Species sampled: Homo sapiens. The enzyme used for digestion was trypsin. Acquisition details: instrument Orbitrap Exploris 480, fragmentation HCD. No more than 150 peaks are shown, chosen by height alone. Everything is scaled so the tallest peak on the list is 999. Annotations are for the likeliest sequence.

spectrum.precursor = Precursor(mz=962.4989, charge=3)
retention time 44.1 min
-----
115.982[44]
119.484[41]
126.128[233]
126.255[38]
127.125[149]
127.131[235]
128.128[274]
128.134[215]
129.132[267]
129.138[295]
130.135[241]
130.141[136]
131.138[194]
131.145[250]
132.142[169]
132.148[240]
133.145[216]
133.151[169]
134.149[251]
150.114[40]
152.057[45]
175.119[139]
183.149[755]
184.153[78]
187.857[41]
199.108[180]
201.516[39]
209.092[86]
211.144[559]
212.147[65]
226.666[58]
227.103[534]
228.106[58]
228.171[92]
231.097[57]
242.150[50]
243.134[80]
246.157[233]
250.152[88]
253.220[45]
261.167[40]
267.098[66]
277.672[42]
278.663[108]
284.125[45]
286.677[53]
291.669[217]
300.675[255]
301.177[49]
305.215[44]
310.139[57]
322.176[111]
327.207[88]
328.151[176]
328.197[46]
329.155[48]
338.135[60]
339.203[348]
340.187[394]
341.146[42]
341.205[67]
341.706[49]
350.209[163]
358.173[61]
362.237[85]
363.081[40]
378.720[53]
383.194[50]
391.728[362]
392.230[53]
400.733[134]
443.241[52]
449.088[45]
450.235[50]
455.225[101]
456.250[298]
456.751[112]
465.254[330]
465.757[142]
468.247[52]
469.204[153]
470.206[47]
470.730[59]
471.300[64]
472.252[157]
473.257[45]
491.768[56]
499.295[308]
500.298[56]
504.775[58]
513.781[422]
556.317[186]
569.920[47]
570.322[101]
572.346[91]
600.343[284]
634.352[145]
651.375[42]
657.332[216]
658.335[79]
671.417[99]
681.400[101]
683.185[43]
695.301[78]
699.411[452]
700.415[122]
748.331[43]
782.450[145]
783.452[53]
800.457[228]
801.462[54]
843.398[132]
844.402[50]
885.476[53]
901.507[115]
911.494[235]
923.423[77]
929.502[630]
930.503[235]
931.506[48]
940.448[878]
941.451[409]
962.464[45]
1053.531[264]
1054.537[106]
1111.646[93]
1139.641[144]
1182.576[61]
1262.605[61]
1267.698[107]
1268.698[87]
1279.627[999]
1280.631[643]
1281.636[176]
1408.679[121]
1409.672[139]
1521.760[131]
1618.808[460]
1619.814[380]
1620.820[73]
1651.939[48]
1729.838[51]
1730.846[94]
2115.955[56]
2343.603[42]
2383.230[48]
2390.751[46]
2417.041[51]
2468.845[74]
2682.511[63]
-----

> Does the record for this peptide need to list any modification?
Yes, report a TMTpro tag on the N-terminus.

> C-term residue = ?
Arginine, symbol R.

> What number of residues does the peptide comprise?
Length: 24 residues.

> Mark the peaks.
126.128 reporter ion; 127.125 reporter ion; 127.131 reporter ion; 128.128 reporter ion; 128.134 reporter ion; 129.132 reporter ion; 129.138 reporter ion; 130.135 reporter ion; 130.141 reporter ion; 131.138 reporter ion; 131.145 reporter ion; 132.142 reporter ion; 132.148 reporter ion; 133.145 reporter ion; 133.151 reporter ion; 134.149 reporter ion; 175.119 y1; 183.149 internal PI-CO; 184.153 internal PI-CO 13C; 199.108 internal EP-CO; 209.092 internal EP-H2O; 211.144 internal PI; 212.147 internal PI 13C; 227.103 internal EP; 228.106 internal EP 13C; 231.097 internal TE; 242.150 internal IQ; 243.134 internal LE; 246.157 y2; 250.152 b2^2; 284.125 internal PGE; 291.669 b3-H2O^2; 300.675 b3^2; 301.177 b3^2 13C; 305.215 tag ion; 310.139 internal TEP-H2O; 322.176 internal EPI-H2O; 328.151 internal TEP; 329.155 internal TEP 13C; 339.203 internal PIQ; 340.187 internal EPI; 341.146 internal PGEG; 341.205 b4-H2O^2; 341.706 b4-H2O^2 13C; 350.209 b4^2; 358.173 y3-NH3; 362.237 b1; 391.728 b5-H2O^2; 392.230 b5-H2O^2 13C; 400.733 b5^2; 455.225 y4-NH3; 456.250 b6-H2O^2; 456.751 b6-H2O^2 13C; 465.254 b6^2; 465.757 b6^2 13C; 468.247 internal EPIQ; 469.204 internal PGEGQ; 470.206 internal PGEGQ 13C; 470.730 y9^2; 471.300 a2; 472.252 y4; 473.257 y4 13C; 499.295 b2; 500.298 b2 13C; 504.775 b7-H2O^2; 513.781 b7^2; 570.322 b8^2; 572.346 a3; 600.343 b3; 634.352 b9^2; 657.332 y6; 658.335 y6 13C; 671.417 a4; 681.400 b4-H2O; 699.411 b4; 700.415 b4 13C; 782.450 b5-H2O; 783.452 b5-H2O 13C; 800.457 b5; 801.462 b5 13C; 843.398 y8; 844.402 y8 13C; 901.507 a6; 911.494 b6-H2O; 923.423 y9-NH3; 929.502 b6; 930.503 b6 13C; 931.506 b6 13C2; 940.448 y9; 941.451 y9 13C; 1053.531 y10; 1054.537 y10 13C; 1111.646 a8; 1139.641 b8; 1182.576 y11; 1262.605 y12-NH3; 1267.698 b9; 1268.698 b9 13C; 1279.627 y12; 1280.631 y12 13C; 1281.636 y12 13C2; 1408.679 y13; 1409.672 y13 13C; 1521.760 y14; 1618.808 y15; 1619.814 y15 13C; 1620.820 y15 13C2; 1729.838 y16-NH3; 1730.846 y16-NH3 13C

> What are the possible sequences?
- [+304.2071]-GHTVTEPIQPLEPELPGEGQPEAR [0.99]

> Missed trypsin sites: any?
None present.

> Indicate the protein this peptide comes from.
DNA-directed RNA polymerase I subunit RPA34 (POLR1G, O15446), residues 431 to 454.

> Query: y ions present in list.
y1, y2, y4, y6, y8, y9, y10, y11, y12, y13, y14 and y15.

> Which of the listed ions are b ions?
b1, b2, b3, b4, b5, b6, b7, b8 and b9.